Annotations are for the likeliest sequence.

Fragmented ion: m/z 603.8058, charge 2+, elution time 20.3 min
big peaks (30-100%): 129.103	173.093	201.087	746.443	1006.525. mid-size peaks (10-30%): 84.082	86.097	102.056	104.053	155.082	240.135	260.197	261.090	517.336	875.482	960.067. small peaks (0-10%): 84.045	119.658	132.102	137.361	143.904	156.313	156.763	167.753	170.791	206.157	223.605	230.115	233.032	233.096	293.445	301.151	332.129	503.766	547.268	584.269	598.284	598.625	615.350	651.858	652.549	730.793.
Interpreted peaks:
| m/z | ion |
|---|---|
| 132.102 | y1 +I |
| 260.197 | y2 +K |
| 517.336 | y4 +KE |
| 746.443 | y6 +TQ |
| 875.482 | y7 +E |
| 1006.525 | y8 +M |
| 503.766 | y8++ |
| 201.087 | b2 +AE |
| 332.129 | b3 +M |
| 173.093 | a2 |
| 230.115 | int. TQ |
| 233.096 | int. EM-CO |
| 261.090 | int. EM |
| 84.045 | imm(E-H2O) |
| 84.082 | imm(K-NH3) |
| 86.097 | imm(L/I) |
| 102.056 | imm(E) |
| 104.053 | imm(M) |
Proposed peptide: AEMETQKEKI
Chance of being right: 0.99
Next best: none found
Modified residues: none; Molecular formula: C50H87N13O19S; Calculated monoisotopic mass: 1205.5962 Da; Mass error: +0.7 ppm; Cleavages seen: 6 of 9; Protein match: Structural maintenance of chromosomes protein 4 (SMC4, Q9NTJ3); Observed mass: 1205.597 Da; Residues the ladder does not order: A1-E2, T5-Q6, K7-E8

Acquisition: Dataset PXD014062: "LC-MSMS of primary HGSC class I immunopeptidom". The sample derives from Homo sapiens. Conditions of this sample: material: ovarian tumor tissue; clinical group: high-grade serous ovarian carcinoma; extract: MHC class I immunoprecipitated peptides (W6/32). Protease treatment was omitted before the peptides were measured. The data come from Q Exactive HF.